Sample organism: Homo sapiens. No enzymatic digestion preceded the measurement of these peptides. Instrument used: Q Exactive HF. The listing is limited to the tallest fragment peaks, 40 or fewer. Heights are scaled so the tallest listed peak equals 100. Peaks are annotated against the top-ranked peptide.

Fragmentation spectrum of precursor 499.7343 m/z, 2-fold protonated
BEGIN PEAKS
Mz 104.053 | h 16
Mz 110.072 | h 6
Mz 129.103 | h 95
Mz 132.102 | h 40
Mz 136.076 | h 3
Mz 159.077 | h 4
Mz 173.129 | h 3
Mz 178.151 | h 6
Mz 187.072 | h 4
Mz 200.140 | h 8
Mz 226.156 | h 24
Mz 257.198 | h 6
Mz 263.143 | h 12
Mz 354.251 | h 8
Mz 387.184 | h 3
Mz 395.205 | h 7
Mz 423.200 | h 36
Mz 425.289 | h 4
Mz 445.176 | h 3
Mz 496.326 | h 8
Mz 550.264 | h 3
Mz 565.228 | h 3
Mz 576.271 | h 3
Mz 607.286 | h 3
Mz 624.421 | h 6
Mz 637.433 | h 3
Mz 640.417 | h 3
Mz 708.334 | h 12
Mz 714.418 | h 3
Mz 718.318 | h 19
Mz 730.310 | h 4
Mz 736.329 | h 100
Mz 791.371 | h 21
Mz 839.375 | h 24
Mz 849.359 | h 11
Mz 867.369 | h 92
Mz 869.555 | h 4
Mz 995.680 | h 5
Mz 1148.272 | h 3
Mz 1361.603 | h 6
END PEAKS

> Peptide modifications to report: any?
No reportable modification.

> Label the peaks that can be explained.
132.10 [y1]; 263.14 [y2]; 576.27 [y5]; 187.07 [b2]; 423.20 [b4]; 607.29 [b6]; 736.33 [b7]; 867.37 [b8]; 718.32 [b7-H2O]; 849.36 [b8-H2O]; 159.08 [a2]; 395.21 [a4]; 708.33 [a7]; 839.38 [a8]; 445.18 [internal PSEM]; 104.05 [imm M]; 110.07 [imm H]

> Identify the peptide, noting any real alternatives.
GEVHPSEMI
Confidence: 0.99

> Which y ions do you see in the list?
y1, y2 and y5.

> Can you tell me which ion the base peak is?
The ion b7 accounts for m/z 736.329: the first 7 residues (GEVHPSE), charge 1+.

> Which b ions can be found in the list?
b2, b4, b6, b7 and b8.

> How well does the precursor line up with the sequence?
Theoretical m/z 499.7342; mass error +0.2 ppm.